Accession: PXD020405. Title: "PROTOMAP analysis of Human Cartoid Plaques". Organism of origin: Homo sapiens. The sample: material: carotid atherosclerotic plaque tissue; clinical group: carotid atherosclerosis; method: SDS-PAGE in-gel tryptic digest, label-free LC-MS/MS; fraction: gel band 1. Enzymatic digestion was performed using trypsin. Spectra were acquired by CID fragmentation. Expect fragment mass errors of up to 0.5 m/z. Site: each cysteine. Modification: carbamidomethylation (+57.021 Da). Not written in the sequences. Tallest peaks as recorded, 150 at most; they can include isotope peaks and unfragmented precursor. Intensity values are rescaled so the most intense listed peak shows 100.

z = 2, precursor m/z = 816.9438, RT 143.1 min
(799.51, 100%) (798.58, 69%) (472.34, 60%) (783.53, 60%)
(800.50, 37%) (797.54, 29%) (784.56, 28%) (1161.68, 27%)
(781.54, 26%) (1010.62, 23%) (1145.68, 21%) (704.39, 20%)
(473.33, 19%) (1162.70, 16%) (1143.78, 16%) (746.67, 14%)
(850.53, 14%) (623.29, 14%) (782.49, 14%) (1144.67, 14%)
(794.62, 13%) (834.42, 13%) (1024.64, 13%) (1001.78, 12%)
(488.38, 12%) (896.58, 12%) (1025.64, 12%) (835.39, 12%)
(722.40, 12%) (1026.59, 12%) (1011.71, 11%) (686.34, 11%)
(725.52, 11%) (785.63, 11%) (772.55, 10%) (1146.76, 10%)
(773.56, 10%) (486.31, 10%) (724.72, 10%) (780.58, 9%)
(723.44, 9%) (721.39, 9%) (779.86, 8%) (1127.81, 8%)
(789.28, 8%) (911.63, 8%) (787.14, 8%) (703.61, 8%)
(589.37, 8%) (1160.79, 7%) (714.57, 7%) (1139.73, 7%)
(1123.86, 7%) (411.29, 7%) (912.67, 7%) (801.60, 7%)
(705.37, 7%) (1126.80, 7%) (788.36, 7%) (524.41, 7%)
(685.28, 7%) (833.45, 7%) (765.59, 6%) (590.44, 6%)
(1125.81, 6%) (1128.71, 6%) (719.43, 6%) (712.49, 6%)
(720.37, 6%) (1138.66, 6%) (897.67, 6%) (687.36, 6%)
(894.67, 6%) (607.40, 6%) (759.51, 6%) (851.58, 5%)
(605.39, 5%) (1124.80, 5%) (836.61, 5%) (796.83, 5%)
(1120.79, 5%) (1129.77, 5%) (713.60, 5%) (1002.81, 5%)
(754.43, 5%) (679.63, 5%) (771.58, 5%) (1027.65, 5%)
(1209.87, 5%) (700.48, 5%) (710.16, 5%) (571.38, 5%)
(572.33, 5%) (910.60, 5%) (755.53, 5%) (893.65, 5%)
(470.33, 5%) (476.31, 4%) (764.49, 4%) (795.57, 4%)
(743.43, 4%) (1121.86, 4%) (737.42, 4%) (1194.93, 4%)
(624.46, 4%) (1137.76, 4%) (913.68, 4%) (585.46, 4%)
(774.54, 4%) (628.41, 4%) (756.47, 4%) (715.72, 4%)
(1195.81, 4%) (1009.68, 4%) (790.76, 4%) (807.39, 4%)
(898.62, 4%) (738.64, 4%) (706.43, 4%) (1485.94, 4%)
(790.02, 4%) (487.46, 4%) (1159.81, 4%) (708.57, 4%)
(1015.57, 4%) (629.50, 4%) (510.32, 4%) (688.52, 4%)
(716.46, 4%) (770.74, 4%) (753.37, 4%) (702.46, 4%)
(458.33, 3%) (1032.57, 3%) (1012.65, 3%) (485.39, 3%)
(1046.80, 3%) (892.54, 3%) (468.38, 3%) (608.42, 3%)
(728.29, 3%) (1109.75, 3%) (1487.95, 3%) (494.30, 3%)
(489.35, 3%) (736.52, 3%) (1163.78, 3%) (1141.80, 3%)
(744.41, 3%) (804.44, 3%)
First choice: TSSFALNLP(ox)TLPEVK [0.65]; TSSFALNLPTLP(ox)EVK [0.05]
Assignments for the leading candidate:
472.34  y4
473.33  y4 isotope
476.31  b5-18
494.30  b5
585.46  y5
589.37  b6-18
607.40  b6
686.34  y6
687.36  y6 isotope
704.39  b7-17
705.37  b7-17 isotope
721.39  b7
781.54  y7-18
782.49  y7-18 isotope
799.51  y7
800.50  y7 isotope
834.42  b8
1139.73  y10
1143.78  b11-18
1161.68  b11
1162.70  b11 isotope